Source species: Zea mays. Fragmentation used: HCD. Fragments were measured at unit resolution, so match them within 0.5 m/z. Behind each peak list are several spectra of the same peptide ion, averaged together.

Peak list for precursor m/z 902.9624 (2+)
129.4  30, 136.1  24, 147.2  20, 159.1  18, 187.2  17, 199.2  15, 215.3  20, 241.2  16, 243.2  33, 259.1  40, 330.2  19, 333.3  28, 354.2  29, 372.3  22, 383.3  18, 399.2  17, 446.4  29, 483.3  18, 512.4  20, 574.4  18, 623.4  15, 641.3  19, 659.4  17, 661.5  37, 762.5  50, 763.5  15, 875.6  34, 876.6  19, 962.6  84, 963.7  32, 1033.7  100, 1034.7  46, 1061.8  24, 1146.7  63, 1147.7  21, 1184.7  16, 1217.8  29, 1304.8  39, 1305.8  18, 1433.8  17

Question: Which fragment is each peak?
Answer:
y1+: 147.2
y3+: 333.3
y4+: 446.4
y5+: 574.4
y6+: 661.5
y7+: 762.5
y8+: 875.6
y9+: 962.6
y10+: 1033.7
y11+: 1146.7
y12+: 1217.8
y13+: 1304.8
y14+: 1433.8
b2+: 259.1
b3+: 372.3
b6+: 659.4
b2-H2O+: 241.2
b3-H2O+: 354.2
b4-H2O+: 483.3
b6-H2O+: 641.3
y7+ isotope: 763.5
y8+ isotope: 876.6
y9+ isotope: 963.7
y10+ isotope: 1034.7
y11+ isotope: 1147.7
y13+ isotope: 1305.8

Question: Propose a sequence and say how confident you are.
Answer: EELESALASLTSQIGEK
Match confidence: confident

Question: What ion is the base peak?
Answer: Peak at m/z 1033.7, assigned y10+: the last 10 residues (ASLTSQIGEK), charge 1+.

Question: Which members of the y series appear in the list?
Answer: y1, y3, y4, y5, y6, y7, y8, y9, y10, y11, y12, y13 and y14.

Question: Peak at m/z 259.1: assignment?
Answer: The ion b2+ gives the peak at m/z 259.1; it corresponds to the first 2 residues (EE), charge 1+.